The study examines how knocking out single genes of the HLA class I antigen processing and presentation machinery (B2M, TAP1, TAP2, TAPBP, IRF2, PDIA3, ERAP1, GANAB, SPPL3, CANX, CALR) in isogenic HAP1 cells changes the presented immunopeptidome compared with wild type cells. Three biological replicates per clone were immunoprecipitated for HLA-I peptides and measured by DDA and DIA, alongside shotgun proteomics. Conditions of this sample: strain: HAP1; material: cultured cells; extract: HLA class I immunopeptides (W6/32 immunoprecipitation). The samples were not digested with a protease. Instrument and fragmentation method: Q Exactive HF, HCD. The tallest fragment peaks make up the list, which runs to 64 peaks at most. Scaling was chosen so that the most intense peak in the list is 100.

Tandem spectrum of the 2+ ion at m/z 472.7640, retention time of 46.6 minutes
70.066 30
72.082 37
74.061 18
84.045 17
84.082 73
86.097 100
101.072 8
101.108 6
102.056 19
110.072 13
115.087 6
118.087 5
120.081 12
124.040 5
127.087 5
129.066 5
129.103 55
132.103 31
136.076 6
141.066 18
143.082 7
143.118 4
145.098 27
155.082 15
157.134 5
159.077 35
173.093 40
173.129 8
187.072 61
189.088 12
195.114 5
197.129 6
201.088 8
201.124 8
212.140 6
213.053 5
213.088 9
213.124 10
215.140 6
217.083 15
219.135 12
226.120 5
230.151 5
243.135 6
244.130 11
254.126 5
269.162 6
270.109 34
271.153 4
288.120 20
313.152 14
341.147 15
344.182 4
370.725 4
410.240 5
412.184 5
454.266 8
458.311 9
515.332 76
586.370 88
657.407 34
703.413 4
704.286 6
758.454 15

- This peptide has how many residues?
  Its length is 10 residues.

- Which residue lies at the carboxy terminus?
  Leucine or isoleucine (L/I)

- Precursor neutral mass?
  943.513 Da, obtained as 2 × (m/z − 1.00728).

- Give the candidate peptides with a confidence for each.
  GETAAGGRLL
P(correct): 99%
Close rivals: n/a

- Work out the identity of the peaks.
  Imm-L/I at 86.10; y6 at 586.37; y5 at 515.33; b2 at 187.07; internal TA at 173.09; a2 at 159.08; y7 at 657.41; b3-H2O at 270.11; y1 at 132.10; internal TA-CO at 145.10; b3 at 288.12; Imm-E at 102.06; Imm-T at 74.06; Imm-E-H2O at 84.05; b4-H2O at 341.15; y8 at 758.45; internal TA-H2O at 155.08; internal TAA at 244.13; y4 at 458.31; internal AG-CO at 101.07; internal AA at 143.08; internal AA-CO at 115.09; internal TAA-H2O at 226.12; internal AG at 129.07; b5-H2O at 412.18; y8-H2O++ at 370.73; internal GGR at 271.15

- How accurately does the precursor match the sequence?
  Calculated m/z 472.7616 implies an error of +5.0 ppm.

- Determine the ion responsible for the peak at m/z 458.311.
  m/z 458.311 is due to y4, that is, the last 4 residues (GRLL), charge 1+.

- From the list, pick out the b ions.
  b2 and b3.